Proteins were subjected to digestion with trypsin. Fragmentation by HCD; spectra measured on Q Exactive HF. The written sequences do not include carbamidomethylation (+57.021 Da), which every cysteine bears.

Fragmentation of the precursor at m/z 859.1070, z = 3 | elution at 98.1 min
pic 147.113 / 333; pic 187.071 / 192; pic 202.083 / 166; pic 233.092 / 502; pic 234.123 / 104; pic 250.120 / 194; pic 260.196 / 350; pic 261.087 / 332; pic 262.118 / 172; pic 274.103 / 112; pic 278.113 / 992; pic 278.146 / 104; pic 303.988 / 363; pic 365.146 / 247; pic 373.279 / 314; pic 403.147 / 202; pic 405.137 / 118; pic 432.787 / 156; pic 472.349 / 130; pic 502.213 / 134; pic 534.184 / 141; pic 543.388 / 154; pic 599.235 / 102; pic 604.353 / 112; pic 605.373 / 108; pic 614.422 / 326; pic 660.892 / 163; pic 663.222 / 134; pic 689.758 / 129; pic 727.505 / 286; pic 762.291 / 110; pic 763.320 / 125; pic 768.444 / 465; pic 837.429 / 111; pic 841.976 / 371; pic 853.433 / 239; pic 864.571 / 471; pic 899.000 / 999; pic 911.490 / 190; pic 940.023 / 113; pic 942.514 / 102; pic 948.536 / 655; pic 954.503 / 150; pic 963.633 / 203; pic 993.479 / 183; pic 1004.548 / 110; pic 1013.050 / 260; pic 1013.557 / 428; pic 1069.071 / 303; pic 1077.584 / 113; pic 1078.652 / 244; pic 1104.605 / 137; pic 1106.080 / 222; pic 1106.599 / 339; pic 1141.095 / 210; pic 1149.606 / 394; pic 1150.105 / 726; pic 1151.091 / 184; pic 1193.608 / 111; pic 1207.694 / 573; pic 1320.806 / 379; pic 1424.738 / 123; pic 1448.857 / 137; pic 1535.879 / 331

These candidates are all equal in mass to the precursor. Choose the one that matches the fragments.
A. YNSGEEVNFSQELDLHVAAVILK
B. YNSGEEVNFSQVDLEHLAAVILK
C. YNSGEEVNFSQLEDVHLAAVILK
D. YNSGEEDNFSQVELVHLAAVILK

C

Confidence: firm, 99%
Ion assignments: {"147.113": "y1", "187.071": "int(GE)", "202.083": "int(NS)", "234.123": "int(NF-CO)", "250.120": "a2", "260.196": "y2", "261.087": "b2-NH3", "262.118": "int(NF)", "274.103": "int(SGE)", "278.113": "b2", "365.146": "b3", "373.279": "y3", "403.147": "int(SGEE)", "405.137": "b4-NH3", "432.787": "y8++", "472.349": "y4", "534.184": "b5-NH3", "543.388": "y5", "604.353": "y11++", "614.422": "y6", "660.892": "y12++", "663.222": "b6-NH3", "727.505": "y7", "762.291": "b7-NH3", "768.444": "y14++", "841.976": "y15++", "853.433": "prec-NH3+++", "864.571": "y8", "899.000": "y16++", "940.023": "y17-NH3++", "948.536": "y17++", "963.633": "y9", "1004.548": "y18-NH3++", "1013.050": "y18++", "1013.557": "y18++ iso1", "1069.071": "y19-NH3++", "1077.584": "y19++", "1078.652": "y10", "1106.080": "y20++", "1141.095": "y21-NH3++", "1149.606": "y21++", "1150.105": "y21++ iso1", "1207.694": "y11", "1320.806": "y12", "1448.857": "y13", "1535.879": "y14"}